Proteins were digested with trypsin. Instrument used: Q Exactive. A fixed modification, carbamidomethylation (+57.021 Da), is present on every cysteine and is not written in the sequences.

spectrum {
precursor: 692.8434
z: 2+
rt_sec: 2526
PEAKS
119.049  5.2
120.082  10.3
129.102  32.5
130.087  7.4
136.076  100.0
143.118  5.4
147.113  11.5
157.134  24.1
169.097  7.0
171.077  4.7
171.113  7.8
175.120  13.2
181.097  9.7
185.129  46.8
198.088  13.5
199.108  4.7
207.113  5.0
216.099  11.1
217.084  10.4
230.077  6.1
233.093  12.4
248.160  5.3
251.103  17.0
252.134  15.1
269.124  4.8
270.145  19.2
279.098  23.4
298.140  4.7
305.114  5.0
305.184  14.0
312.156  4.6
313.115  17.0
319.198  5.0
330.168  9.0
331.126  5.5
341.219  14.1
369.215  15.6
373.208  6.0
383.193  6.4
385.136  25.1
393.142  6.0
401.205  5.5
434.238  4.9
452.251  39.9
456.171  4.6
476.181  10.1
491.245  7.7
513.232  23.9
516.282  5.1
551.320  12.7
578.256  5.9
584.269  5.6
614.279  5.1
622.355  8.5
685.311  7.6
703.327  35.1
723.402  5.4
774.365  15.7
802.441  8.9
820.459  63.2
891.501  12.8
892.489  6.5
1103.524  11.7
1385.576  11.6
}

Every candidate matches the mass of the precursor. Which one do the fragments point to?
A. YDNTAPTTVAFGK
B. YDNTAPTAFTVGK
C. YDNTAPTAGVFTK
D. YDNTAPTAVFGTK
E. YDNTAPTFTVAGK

Chosen: D (YDNTAPTAVFGTK). Count of matched b and y ions: 7 for A, 8 for B, 9 for C, 11 for D and 7 for E.

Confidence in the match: 99%
Annotated peaks:
| m/z | ion |
|---|---|
| 147.113 | y1 |
| 248.160 | y2 |
| 305.184 | y3 |
| 452.251 | y4 |
| 551.320 | y5 |
| 622.355 | y6 |
| 723.402 | y7 |
| 820.459 | y8 |
| 891.501 | y9 |
| 279.098 | b2 |
| 393.142 | b3 |
| 129.102 | y1-H2O |
| 130.087 | y1-NH3 |
| 434.238 | y4-H2O |
| 802.441 | y8-H2O |
| 476.181 | b4-H2O |
| 251.103 | a2 |
| 143.118 | int AV-CO |
| 169.097 | int AP |
| 171.113 | int AV |
| 181.097 | int PT-H2O |
| 198.088 | int NT-H2O |
| 199.108 | int PT |
| 216.099 | int NT |
| 230.077 | int DN |
| 252.134 | int TAP-H2O |
| 270.145 | int TAP |
| 313.115 | int DNT-H2O |
| 331.126 | int DNT |
| 369.215 | int PTAV |
| 516.282 | int PTAVF |
| 120.082 | immonium F |
| 136.076 | immonium Y |